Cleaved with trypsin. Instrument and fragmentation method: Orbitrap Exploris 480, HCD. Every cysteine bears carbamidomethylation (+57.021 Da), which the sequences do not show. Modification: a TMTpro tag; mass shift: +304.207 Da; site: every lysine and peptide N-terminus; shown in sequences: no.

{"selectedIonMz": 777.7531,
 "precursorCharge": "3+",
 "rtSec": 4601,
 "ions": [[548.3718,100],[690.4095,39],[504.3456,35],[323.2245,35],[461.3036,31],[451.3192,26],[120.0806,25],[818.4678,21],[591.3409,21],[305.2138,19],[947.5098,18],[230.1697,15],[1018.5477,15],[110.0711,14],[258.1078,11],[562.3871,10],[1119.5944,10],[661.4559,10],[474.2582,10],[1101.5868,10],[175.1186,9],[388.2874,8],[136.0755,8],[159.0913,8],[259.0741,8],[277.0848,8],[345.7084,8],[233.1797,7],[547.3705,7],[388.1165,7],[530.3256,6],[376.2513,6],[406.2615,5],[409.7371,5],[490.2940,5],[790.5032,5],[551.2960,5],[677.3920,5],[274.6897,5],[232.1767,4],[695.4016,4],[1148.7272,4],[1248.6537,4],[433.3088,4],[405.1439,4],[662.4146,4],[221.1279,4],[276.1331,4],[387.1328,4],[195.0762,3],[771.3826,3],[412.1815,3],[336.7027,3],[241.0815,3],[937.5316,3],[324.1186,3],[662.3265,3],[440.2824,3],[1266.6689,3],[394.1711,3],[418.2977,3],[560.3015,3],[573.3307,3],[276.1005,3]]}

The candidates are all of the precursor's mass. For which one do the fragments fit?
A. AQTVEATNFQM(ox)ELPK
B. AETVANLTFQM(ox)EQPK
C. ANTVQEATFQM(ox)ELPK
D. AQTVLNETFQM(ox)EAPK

Answer: C

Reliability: 0.99
Interpreted peaks: 548.37 = y2, 690.41 = b4, 451.32 = y1, 120.08 = imm(F), 818.47 = b5, 591.34 = b3, 305.21 = cleaved tag, 947.51 = b6, 1018.55 = b7, 258.11 = internal QE, 1119.59 = b8, 661.46 = y3, 1101.59 = b8-H2O, 259.07 = internal M(ox)E-H2O, 277.08 = internal M(ox)E, 376.25 = b1, 490.29 = b2, 790.50 = y4, 274.69 = y2++, 1248.65 = b9-H2O, 433.31 = y1-H2O, 405.14 = internal QM(ox)E, 662.41 = a4, 276.13 = internal FQ, 387.13 = internal QM(ox)E-H2O, 937.53 = y5, 1266.67 = b9, 573.33 = b3-H2O, 276.10 = internal QM(ox)